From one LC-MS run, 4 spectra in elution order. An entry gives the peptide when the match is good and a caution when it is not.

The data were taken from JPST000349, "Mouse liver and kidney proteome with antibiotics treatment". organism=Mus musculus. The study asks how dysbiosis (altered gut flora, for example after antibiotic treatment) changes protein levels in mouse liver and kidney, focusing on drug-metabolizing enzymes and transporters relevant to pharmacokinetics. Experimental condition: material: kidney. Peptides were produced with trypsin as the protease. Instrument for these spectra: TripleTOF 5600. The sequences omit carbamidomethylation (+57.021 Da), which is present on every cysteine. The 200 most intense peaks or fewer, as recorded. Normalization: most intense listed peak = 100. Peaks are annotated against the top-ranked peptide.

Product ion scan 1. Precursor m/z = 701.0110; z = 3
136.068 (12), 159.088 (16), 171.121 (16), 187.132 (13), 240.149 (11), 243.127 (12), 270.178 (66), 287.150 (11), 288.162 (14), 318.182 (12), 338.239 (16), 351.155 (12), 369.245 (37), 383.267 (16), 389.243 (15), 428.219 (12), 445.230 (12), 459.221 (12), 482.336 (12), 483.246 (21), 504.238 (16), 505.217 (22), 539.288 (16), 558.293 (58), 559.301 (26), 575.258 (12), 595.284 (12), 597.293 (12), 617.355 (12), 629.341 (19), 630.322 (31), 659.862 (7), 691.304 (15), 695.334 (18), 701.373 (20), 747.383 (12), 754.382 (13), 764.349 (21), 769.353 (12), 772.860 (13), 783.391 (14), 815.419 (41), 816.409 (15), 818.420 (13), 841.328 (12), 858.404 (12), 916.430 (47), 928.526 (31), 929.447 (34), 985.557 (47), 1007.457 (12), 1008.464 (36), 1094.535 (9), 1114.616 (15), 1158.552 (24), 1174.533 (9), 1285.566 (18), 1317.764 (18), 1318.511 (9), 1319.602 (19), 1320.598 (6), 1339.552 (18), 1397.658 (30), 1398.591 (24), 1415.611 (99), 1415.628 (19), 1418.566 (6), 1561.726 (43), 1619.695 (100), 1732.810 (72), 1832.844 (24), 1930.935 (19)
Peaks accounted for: 270.18 (b3) | 318.18 (y3) | 369.25 (b4) | 482.34 (b5) | 695.33 (p-17^3+) | 769.35 (y7) | 916.43 (y8) | 1158.55 (y10) | 1398.59 (y12-17) | 1415.61 (y12) | 1619.70 (y14) | 1732.81 (y15) | 1930.94 (y17)
First choice: GLVVLGFPCNQFGHQENGK - 90%
PTMs: only the fixed ones | Chemical formula: C93H141N27O27S | Bond coverage: 9 of 18

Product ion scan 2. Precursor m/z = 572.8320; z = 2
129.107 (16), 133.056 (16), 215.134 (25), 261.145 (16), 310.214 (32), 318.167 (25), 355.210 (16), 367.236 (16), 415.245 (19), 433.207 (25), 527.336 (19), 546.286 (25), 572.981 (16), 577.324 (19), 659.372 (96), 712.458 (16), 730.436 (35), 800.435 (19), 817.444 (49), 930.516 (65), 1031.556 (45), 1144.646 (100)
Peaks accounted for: 215.13 (b2) | 310.21 (b3-18) | 433.21 (y3) | 712.46 (b7) | 817.44 (y7) | 930.52 (y8) | 1031.56 (y9) | 1144.65 (p)
First choice: LTLLSLAEER - 90%
PTMs: none | Chemical formula: C50H89N13O17 | Bond coverage: 4 of 9

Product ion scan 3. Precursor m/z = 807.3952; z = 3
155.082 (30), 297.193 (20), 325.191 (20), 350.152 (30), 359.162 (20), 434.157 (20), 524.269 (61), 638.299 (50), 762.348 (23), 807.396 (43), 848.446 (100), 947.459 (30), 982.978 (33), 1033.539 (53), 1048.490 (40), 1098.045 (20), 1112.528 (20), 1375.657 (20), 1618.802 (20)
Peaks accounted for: 155.08 (b2) | 297.19 (a4) | 325.19 (b4) | 638.30 (y5) | 807.40 (p^3+) | 848.45 (y7) | 947.46 (y16^2+) | 982.98 (y17^2+) | 1033.54 (y9) | 1048.49 (y18^2+) | 1098.05 (y19^2+) | 1375.66 (y12) | 1618.80 (y14-17)
First choice: GPAVMAEEFLDINGQPINPHDR - 90%
PTMs: none | Chemical formula: C105H162N30O34S | Bond coverage: 9 of 21

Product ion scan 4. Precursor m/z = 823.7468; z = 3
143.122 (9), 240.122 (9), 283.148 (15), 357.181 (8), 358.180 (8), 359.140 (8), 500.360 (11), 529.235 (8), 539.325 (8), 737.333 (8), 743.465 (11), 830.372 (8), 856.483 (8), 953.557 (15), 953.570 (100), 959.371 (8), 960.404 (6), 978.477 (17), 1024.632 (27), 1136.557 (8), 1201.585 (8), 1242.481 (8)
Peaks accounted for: 500.36 (y4) | 529.24 (b5) | 953.57 (y8) | 960.40 (b8-17) | 1024.63 (y9)
First choice: NTGQQWDFPNAWAPLQDLVIR - 60%